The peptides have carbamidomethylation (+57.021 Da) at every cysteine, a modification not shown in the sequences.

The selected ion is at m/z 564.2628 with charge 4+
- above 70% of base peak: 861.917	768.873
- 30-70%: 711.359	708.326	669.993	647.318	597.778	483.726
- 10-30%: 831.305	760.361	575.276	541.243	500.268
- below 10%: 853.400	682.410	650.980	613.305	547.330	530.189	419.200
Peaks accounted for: y6^2 at 419.200, y7^2 at 483.726, y8^2 at 541.243, y9^2 at 597.778, y10^2 at 647.318, y11^2 at 711.359, y12^2 at 768.873, y13^2 at 861.917, y15^3 at 650.980, y16^3 at 669.993, y17^3 at 708.326, y12-17^2 at 760.361, y13-17^2 at 853.400
Proposed peptide: MDGDLWDKVLDENNDYRR
Probability correct: 0.99
PTMs: none | Monoisotopic mass: 2253.0120 Da | Precursor error: +4.5 ppm | Share of listed intensity explained: 89% | Cleavages seen: 11 of 17 | Order not shown by the fragments: D4-L5, N13-R18

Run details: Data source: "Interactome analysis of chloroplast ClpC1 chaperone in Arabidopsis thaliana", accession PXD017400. Derived from Arabidopsis thaliana. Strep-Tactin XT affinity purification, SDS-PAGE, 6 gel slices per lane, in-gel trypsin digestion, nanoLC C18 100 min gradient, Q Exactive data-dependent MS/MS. Sample details: material: rosette leaf, StrepTactin affinity eluate. Enzymatic digestion was performed using trypsin. Analysis was carried out on Q Exactive.